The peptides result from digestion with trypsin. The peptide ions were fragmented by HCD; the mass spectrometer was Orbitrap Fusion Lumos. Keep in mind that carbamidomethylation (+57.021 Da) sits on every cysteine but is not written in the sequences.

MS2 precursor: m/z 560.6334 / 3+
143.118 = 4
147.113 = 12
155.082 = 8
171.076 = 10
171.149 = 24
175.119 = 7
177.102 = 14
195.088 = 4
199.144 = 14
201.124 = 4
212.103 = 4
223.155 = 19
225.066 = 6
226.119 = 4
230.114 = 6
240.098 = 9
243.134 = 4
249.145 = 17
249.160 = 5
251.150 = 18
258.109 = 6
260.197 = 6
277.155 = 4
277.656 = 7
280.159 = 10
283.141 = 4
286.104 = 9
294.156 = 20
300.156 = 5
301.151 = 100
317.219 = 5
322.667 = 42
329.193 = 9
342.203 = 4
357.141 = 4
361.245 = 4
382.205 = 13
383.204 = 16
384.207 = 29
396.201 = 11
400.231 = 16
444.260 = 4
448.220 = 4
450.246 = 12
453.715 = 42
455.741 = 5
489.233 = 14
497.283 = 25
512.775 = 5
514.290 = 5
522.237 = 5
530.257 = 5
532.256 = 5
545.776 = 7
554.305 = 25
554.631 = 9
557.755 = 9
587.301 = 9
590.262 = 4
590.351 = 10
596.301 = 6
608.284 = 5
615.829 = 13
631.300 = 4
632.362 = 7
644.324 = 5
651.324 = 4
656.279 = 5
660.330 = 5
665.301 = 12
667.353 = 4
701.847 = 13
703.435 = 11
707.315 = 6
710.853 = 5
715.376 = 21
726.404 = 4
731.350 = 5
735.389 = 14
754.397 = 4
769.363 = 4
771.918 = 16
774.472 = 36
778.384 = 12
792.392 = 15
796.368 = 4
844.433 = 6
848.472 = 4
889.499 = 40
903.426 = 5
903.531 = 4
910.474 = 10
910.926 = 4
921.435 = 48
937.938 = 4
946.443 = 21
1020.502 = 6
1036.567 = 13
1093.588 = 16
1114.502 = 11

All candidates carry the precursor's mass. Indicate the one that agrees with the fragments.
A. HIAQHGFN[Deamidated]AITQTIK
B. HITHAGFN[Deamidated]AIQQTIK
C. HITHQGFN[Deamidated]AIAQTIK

Answer: A, HIAQHGFN[Deamidated]AITQTIK.

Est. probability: 0.99
Fragment ions: 147.113 = y1, 260.197 = y2, 361.245 = y3, 590.351 = y5, 703.435 = y6, 774.472 = y7, 889.499 = y8, 1036.567 = y9, 1093.588 = y10, 615.829 = y11++, 715.376 = y13++, 771.918 = y14++, 251.150 = b2, 450.246 = b4, 587.301 = b5, 294.156 = b5++, 644.324 = b6, 322.667 = b6++, 396.201 = b7++, 453.715 = b8++, 489.233 = b9++, 545.776 = b10++, 596.301 = b11++, 660.330 = b12++, 710.853 = b13++, 651.324 = b12-H2O++, 701.847 = b13-H2O++, 223.155 = a2, 554.631 = prec-H2O+++, 300.156 = int. N[Deamidated]AI